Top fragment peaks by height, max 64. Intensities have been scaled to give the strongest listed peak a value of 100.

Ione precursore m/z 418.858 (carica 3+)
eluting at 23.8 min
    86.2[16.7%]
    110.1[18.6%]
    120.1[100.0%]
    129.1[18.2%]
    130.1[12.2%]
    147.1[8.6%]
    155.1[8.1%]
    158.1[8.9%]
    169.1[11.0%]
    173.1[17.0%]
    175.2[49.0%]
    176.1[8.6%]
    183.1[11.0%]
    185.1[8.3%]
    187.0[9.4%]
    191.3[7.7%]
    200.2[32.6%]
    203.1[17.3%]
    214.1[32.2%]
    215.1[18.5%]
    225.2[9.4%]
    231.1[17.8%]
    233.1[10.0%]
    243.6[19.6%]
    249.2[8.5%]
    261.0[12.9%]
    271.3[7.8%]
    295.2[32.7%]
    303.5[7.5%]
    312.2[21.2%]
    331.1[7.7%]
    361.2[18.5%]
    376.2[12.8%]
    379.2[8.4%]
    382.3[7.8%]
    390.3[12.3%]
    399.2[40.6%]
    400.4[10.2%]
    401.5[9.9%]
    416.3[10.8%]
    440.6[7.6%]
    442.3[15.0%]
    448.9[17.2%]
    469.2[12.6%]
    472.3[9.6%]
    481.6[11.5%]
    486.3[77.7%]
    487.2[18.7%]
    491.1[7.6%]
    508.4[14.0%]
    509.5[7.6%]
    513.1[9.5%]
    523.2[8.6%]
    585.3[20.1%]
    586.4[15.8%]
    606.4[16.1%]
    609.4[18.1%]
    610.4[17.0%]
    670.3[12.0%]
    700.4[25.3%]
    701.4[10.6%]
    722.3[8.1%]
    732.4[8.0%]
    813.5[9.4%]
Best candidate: FM[Oxidation]M[Oxidation]LDVSSHR
Estimated confidence: confident
PTMs: oxidation on M2 and oxidation on M3 | Matched intensity: 50% | Cleavages seen: 8 of 9 | Species: Toxoplasma gondii | Neutral mass: 1253.552 Da | Order not shown by the fragments: F1-M2
Ion assignments:
- imm L/I, 86.2
- imm H, 110.1
- imm F, 120.1
- y1-NH3+, 158.1
- y1+, 175.2
- y3++, 200.2
- b2+, 295.2
- y2+, 312.2
- b6-H2O++, 376.2
- y3-NH3+, 382.3
- y3+, 399.2
- y3+ M+1, 400.4
- b3+, 442.3
- y4+, 486.3
- y4+ M+1, 487.2
- y5+, 585.3
- b5+, 670.3
- y6+, 700.4
- y6+ M+1, 701.4
- y7+, 813.5

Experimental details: Species of origin: Toxoplasma gondii. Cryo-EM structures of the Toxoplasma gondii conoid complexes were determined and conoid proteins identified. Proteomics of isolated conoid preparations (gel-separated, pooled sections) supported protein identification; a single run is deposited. Peptides were generated by digestion with trypsin. Acquired on Orbitrap Eclipse. Expect fragment mass errors of up to 0.5 m/z.